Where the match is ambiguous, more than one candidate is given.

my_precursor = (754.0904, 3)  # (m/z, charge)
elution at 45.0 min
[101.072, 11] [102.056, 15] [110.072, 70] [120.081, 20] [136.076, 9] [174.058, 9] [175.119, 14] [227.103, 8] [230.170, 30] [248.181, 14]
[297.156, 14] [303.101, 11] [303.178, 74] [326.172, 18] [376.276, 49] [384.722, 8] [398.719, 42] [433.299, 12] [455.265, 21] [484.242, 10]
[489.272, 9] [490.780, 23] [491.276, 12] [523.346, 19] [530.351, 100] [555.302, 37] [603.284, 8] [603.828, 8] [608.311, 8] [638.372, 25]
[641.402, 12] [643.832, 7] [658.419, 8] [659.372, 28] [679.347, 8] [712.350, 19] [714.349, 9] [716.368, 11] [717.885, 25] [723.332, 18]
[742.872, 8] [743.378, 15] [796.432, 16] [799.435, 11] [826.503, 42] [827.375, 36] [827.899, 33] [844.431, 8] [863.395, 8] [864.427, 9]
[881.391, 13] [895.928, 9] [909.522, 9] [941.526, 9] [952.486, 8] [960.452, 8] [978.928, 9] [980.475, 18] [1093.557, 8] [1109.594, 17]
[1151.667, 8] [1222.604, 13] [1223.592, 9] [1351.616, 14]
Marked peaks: 376.276 y1, 433.299 y2, 530.351 y3, 826.503 y6, 941.526 y7, 1151.667 y9, 659.372 b4, 796.432 b5, 398.719 b5 2+, 909.522 b6, 455.265 b6 2+, 490.780 b7 2+, 1109.594 b8, 555.302 b8 2+, 603.828 b9 2+, 717.885 b11 2+, 227.103 internal EP, 297.156 internal PAQ, 326.172 internal PLD, 101.072 Imm-Q, 102.056 Imm-E, 110.072 Imm-H, 120.081 Imm-F, 230.170 tag ion
Matches:
1. (+229.16)-NPFAHLAEPLDPAQPGK(+229.16) - 98%
Modified residues: a TMT 6/10/11-plex tag on the N-terminus and a TMT 6/10/11-plex tag on K17 | Molecular formula: C98[13C]8H164N24[15N]2O28 | Precursor error: +3.4 ppm | Intensity explained: 53% | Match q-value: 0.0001 | Measured neutral mass: 2259.249 Da

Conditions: The origin of the sample is Rattus norvegicus. The study asks how gonadotropin-releasing hormone (GnRH) stimulation changes protein abundance and protein phosphorylation in the rat adenohypophysis, in relation to FSH synthesis and secretion. Male rats received a GnRH analog (gonadorelin) or served as negative controls, three pooled replicates per group. Samples were TMT-labelled, combined, fractionated by high-pH HPLC and analysed for the proteome and an IMAC-enriched phosphoproteome. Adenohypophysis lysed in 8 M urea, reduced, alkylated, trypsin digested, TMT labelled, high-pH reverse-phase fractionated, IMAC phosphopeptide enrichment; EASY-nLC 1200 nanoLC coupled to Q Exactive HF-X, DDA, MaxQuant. Sample details: material: adenohypophysis; multiplexed conditions: negative control and GnRH (gonadorelin) treated. Proteolytic enzyme: trypsin. The data were collected using HCD fragmentation.